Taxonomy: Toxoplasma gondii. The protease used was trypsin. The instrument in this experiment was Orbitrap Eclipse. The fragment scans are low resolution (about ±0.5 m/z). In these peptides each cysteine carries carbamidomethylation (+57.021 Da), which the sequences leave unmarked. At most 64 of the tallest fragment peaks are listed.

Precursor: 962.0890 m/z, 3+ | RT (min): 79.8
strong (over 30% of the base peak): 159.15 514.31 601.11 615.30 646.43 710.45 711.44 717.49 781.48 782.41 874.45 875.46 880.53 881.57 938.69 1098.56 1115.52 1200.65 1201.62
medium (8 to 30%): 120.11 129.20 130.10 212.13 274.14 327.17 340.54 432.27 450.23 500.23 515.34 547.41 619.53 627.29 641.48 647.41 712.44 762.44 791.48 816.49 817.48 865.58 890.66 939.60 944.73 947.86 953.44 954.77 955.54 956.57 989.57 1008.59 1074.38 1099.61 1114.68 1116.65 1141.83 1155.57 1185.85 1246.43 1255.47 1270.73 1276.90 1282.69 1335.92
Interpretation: QLM(ox)HWNECPSWEDFQVAPVYGM(ox)K, 90%
Modifications: oxidation on M3 and oxidation on M22
Formula: C129H182N32O38S3
Theoretical neutral mass: 2883.2455 Da
Mass error: -0.1 ppm
Backbone bonds with an ion: 9 of 22
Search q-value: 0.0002
Order taken from the database: Q1-E7, P9-E12, P18-V19, Y20-K23
Assigned peaks: y4 = 514.31, y6 = 710.45, y7 = 781.48, y8 = 880.53, y9 = 1008.59, y10 = 1155.57, y11 = 1270.73, b7 = 955.54, b8 = 1115.52, b13(2+) = 865.58, b14(2+) = 938.69, y1-H2O = 129.20, Imm-F = 120.11, Imm-W = 159.15, y6 isotope = 711.44, y7 isotope = 782.41, b8 isotope = 1116.65